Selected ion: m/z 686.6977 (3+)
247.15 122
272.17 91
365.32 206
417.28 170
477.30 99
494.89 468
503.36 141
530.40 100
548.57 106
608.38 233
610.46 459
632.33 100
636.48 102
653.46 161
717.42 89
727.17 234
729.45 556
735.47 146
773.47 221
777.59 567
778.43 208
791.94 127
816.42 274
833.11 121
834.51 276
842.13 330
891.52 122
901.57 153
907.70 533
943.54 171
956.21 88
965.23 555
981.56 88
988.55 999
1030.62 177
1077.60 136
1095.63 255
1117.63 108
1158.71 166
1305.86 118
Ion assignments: [(503.36, "y5"), (632.33, "y6"), (729.45, "y7"), (365.32, "y7 2+"), (816.42, "y8"), (1077.60, "y11"), (636.48, "b6"), (735.47, "b7"), (834.51, "b8"), (981.56, "b9"), (1095.63, "b11"), (548.57, "b11 2+"), (530.40, "y11-H2O 2+"), (653.46, "y13-H2O 2+"), (717.42, "b7-H2O"), (608.38, "a6")]
Proposed peptides: {"IGAIH(+57.02)SVVFGGFSPEALSGR": "20%", "(+57.02)-IGAIHSVVFGGFSPEALSGR": "15%"}
Localization is not certain.
Observed mass: 2057.071 Da

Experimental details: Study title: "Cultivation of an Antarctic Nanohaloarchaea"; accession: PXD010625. The digestion used trypsin. Instrument for these spectra: Orbitrap Fusion Lumos. Fragments were measured at unit resolution, so match them within 0.5 m/z.